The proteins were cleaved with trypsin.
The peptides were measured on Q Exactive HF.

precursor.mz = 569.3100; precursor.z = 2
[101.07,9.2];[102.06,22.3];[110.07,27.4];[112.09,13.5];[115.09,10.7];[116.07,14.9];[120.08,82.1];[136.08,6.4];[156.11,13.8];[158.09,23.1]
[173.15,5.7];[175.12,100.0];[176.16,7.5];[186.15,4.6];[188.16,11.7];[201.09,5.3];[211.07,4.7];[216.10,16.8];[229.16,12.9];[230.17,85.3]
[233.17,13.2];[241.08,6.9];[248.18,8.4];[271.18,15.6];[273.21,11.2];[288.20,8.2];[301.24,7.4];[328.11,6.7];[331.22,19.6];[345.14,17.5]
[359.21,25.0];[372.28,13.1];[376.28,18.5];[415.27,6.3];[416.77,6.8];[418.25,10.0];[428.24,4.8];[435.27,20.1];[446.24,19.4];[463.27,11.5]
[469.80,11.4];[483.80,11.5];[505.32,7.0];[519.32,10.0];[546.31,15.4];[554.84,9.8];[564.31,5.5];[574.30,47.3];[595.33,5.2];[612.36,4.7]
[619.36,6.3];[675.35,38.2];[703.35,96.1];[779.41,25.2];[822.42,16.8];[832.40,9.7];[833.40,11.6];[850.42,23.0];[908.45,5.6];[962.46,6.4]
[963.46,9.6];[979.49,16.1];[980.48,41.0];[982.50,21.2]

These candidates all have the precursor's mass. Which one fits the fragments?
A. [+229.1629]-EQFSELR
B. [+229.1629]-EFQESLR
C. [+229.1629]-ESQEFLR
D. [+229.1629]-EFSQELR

The answer is C. The b and y ion matches total 5 for A, 5 for B, 10 for C and 5 for D.

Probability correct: 99%
Fragment assignments:
ion	m/z
y1	175.12
b4	703.35
tag ion	230.17
imm F	120.08
b3	574.30
y5-NH3	675.35
y6	779.41
b1	359.21
y1-NH3	158.09
b5	850.42
imm E	102.06
y3	435.27
a1	331.22
b2	446.24
internal-SQE	345.14
internal-SQ	216.10
a5	822.42
y2-NH3	271.18
a3	546.31
imm R-NH3	112.09
a2	418.25
b5-H2O	832.40
imm Q	101.07
y2	288.20
y4	564.31
b2-H2O	428.24